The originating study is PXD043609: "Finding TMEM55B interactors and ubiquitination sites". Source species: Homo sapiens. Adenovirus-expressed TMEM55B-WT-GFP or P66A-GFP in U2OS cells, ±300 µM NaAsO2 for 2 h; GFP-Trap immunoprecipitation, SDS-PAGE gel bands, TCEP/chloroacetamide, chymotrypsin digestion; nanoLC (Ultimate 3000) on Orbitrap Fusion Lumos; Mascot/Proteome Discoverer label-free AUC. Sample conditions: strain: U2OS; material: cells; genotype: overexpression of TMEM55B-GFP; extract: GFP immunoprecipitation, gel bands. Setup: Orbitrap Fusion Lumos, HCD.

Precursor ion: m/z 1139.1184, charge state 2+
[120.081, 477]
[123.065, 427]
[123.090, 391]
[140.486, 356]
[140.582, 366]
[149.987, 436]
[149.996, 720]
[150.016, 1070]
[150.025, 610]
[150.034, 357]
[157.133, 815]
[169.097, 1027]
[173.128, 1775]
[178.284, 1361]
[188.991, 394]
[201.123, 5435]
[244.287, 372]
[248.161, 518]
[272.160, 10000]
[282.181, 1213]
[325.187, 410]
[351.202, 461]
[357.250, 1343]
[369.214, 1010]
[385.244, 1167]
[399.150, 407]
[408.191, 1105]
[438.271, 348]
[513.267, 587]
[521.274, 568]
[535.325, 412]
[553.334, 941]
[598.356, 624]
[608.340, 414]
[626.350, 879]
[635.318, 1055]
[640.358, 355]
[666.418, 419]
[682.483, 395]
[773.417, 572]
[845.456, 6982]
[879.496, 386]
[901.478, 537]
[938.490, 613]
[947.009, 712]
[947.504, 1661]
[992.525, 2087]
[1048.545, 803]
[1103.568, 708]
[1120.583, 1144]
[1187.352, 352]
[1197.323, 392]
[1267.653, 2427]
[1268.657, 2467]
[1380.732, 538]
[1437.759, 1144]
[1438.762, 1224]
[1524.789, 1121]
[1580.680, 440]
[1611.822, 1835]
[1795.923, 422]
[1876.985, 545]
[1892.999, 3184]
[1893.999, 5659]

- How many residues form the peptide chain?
  Its length is 21 residues.

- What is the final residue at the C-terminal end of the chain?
  That is lysine (K).

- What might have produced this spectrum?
  TVAIPALSSGIFQFPLNLC[Carbamidomethyl]TK
Posterior probability: 0.99

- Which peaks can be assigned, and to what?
  imm. F	120.081
int(PA)	169.097
a2	173.128
b2	201.123
y2	248.161
b3	272.160
int(AIP)	282.181
int(PLN)	325.187
a4	357.250
int(PALS)	369.214
b4	385.244
y3	408.191
int(PLNL)	438.271
int(PALSSG)	513.267
y4	521.274
b6-H2O	535.325
b6	553.334
y5	635.318
b7	666.418
y7	845.456
b10-H2O	879.496
y17-NH3++	938.490
y17++	947.009
y8	992.525
y9	1120.583
y10	1267.653
y10 isotope	1268.657
y11	1380.732
y12	1437.759
y12 isotope	1438.762
y13	1524.789
y14	1611.822
y17	1892.999
y17 isotope	1893.999

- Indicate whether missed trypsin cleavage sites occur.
  It has none.

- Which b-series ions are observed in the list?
  b2, b3, b4, b6 and b7.

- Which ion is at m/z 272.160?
  The peak at m/z 272.160 belongs to b3, i.e. the first 3 residues (TVA), charge 1+.

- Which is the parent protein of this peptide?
  Protein mono-ADP-ribosyltransferase PARP9 (PARP9, Q8IXQ6), residues 233 to 253.